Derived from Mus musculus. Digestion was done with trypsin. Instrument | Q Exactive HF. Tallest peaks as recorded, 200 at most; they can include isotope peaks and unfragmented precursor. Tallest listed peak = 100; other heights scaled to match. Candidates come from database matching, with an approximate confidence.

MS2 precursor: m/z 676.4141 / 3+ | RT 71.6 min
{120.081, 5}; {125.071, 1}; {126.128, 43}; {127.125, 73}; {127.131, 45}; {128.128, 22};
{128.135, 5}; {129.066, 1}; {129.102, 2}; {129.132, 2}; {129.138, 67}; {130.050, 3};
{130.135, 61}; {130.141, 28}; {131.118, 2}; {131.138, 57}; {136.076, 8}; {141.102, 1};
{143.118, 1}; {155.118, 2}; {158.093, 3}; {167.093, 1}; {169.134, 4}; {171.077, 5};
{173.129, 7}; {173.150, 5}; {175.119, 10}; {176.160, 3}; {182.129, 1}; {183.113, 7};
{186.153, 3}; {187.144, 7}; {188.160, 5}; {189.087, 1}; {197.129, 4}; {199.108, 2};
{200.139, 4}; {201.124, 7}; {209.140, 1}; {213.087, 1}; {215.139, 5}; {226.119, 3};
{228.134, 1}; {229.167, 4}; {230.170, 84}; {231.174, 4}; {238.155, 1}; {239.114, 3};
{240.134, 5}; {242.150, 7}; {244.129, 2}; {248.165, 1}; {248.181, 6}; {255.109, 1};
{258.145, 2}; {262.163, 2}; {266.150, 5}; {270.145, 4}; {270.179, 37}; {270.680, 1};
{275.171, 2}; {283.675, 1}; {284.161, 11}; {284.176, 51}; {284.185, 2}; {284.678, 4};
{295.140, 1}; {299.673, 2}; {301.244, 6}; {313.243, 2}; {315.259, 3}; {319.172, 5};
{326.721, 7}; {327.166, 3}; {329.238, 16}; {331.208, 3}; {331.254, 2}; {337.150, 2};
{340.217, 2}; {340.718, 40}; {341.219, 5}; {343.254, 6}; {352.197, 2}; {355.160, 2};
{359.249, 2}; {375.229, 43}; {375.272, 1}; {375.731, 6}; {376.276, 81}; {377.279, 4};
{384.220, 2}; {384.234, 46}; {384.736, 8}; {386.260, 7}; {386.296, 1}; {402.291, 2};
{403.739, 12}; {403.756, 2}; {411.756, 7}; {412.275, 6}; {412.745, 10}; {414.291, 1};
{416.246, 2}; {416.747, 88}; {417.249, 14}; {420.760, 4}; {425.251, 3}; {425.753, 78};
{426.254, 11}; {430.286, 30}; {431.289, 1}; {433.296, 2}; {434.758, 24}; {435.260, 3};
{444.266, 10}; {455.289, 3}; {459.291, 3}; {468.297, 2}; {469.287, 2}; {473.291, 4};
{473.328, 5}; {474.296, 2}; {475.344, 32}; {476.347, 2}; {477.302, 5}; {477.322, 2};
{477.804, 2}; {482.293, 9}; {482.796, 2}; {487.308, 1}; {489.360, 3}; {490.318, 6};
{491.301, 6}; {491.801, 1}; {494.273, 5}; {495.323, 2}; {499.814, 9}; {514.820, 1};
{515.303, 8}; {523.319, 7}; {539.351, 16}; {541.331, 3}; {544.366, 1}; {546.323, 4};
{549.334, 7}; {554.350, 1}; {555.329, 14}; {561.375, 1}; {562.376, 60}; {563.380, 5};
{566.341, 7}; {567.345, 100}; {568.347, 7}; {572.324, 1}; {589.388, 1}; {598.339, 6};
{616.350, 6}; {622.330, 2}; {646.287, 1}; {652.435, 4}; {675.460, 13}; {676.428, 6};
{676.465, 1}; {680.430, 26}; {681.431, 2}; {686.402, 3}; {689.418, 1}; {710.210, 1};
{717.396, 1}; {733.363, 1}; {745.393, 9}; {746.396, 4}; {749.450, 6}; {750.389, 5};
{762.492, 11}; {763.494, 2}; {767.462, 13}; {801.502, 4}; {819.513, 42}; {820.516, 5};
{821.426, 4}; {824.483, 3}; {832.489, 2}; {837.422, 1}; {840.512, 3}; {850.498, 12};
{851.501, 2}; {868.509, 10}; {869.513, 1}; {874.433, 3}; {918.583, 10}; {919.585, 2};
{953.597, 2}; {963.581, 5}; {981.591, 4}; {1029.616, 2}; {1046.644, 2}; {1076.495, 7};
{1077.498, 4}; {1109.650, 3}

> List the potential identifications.
(tmt)-VTHLSTLQVGSLSVK(tmt), probability 0.99

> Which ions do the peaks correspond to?
tag reporter (126.128), tag reporter (127.125), tag reporter (127.131), tag reporter (128.128), tag reporter (128.135), tag reporter (129.132), tag reporter (129.138), tag reporter (130.135), tag reporter (130.141), tag reporter (131.138), internal ST-H2O (171.077), internal LS-CO (173.129), internal LS-H2O (183.113), internal TL-CO (187.144), internal ST (189.087), internal TL-H2O (197.129), internal QV-CO (200.139), internal LS (201.124), internal TL (215.139), internal VGS-H2O (226.119), internal QV (228.134), cleaved tag (230.170), cleaved tag M+1 (231.174), internal TH (239.114), internal GSL-H2O (240.134), internal LQ (242.150), internal VGS (244.129), internal GSL (258.145), b3-H2O^2+ (275.171), b3^2+ (284.176), b3^2+ M+1 (284.678), a1 (301.244), b1 (329.238), b4^2+ (340.718), internal LQV (341.219), internal THL (352.197), y1-NH3 (359.249), b5-H2O^2+ (375.229), b5-H2O^2+ M+1 (375.731), y1 (376.276), y1 M+1 (377.279), b5^2+ (384.234), b5^2+ M+1 (384.736), a2 (402.291), b2-H2O (412.275), b6-H2O^2+ (425.753), b6-H2O^2+ M+1 (426.254), b2 (430.286), b2 M+1 (431.289), b6^2+ (434.758), b6^2+ M+1 (435.260), y2 (475.344), y2 M+1 (476.347), b7-H2O^2+ (482.293), b7-H2O^2+ M+1 (482.796), b7^2+ (491.301), b7^2+ M+1 (491.801), y8-H2O^2+ (514.820), a3 (539.351), y3-H2O (544.366), b8-H2O^2+ (546.323), b3-H2O (549.334), b8^2+ (555.329), y3 (562.376), y3 M+1 (563.380), b3 (567.345), b3 M+1 (568.347), a4 (652.435), b4 (680.430), b4 M+1 (681.431), b5-H2O (749.450), y5 (762.492), y5 M+1 (763.494), b5 (767.462), y6-H2O (801.502), y6 (819.513), y6 M+1 (820.516), a6 (840.512), b6-H2O (850.498), b6-H2O M+1 (851.501), b6 (868.509), b6 M+1 (869.513), y7 (918.583), y7 M+1 (919.585), a7 (953.597), b7-H2O (963.581), b7 (981.591), y8-NH3 (1029.616), y8 (1046.644), b8 (1109.650)

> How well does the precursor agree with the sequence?
Since the calculated m/z is 676.4137, the error works out to +0.6 ppm.